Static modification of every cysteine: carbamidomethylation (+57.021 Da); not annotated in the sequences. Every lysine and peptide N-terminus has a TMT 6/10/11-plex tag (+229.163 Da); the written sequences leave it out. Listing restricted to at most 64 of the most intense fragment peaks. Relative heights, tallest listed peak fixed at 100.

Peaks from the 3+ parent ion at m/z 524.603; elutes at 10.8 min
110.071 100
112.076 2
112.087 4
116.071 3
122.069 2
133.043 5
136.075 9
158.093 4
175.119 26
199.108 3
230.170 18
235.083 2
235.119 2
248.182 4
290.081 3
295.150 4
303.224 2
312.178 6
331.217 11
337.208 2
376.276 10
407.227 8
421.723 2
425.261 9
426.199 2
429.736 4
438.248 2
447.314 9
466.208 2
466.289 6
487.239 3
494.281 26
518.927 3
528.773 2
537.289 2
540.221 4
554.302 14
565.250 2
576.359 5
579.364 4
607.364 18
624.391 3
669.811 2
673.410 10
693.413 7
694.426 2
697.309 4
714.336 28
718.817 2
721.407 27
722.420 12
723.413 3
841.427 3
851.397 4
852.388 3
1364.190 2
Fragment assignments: {"175.12": "y1", "312.18": "y2", "425.26": "y3", "554.30": "y4", "714.34": "y5", "851.40": "y6", "426.20": "y6(2+)", "331.22": "b1", "494.28": "b2", "607.36": "b3", "721.41": "b4", "429.74": "b5(2+)", "158.09": "y1-17", "295.15": "y2-17", "697.31": "y5-17", "303.22": "a1", "466.29": "a2", "579.36": "a3", "693.41": "a4", "518.93": "precursor-17(3+)", "290.08": "internal CE", "540.22": "internal HCEL", "110.07": "imm H", "112.09": "imm R-17", "133.04": "imm C(cam)", "136.08": "imm Y", "230.17": "tag ion"}
Suggested sequence: TYLNHCELHR
Match probability: 0.99
Calculated monoisotopic mass: 1570.7877 Da | Share of listed intensity explained: 76% | Bond coverage: 9 of 9 | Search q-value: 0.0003 | Taxon: Homo sapiens | Measured neutral mass: 1570.787 Da

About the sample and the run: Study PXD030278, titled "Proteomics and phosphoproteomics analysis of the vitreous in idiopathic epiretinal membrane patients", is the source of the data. The analysed material came from Homo sapiens. Conditions of this sample: material: vitreous humor. The protease here was trypsin. Instrument and fragmentation method: Orbitrap Exploris 480, HCD.